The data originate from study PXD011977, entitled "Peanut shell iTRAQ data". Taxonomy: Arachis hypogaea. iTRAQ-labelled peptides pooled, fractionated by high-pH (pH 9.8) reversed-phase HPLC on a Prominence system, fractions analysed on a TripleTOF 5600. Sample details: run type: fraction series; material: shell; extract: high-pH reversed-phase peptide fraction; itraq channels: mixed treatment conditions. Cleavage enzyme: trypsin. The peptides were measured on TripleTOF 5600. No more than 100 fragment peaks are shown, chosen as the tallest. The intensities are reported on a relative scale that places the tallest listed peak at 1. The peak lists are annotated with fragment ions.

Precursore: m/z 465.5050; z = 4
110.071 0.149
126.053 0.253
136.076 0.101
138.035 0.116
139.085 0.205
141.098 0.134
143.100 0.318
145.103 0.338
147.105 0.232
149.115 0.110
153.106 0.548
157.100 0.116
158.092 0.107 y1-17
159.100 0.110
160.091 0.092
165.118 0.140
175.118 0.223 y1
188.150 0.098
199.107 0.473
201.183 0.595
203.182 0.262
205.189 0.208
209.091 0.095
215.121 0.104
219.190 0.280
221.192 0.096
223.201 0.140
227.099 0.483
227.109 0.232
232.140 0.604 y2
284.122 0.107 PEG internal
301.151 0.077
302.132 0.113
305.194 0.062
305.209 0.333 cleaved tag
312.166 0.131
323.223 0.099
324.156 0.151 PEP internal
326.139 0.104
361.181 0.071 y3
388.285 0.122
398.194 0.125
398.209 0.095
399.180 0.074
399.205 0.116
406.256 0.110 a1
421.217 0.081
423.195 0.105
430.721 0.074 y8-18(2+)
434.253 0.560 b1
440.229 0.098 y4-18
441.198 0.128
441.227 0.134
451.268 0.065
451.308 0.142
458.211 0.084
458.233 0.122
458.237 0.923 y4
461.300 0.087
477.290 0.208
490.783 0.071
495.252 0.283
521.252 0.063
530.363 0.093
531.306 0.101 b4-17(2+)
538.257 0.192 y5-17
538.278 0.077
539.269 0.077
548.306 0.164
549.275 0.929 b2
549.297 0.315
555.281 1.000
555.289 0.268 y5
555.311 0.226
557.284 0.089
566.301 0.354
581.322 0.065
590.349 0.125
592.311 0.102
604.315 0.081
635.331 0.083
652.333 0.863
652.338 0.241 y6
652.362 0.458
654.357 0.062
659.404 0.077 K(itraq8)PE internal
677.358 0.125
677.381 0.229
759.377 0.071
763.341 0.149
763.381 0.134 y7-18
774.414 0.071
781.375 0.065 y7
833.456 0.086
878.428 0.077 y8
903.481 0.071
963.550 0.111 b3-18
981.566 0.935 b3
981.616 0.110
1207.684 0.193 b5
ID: (itraq8)-EDK(itraq8)PEPPPEGR, 0.99
Monoisotopic mass: 1858.0046 Da; Precursor error: -7.4 ppm; Matched intensity: 33%; Order taken from the database: none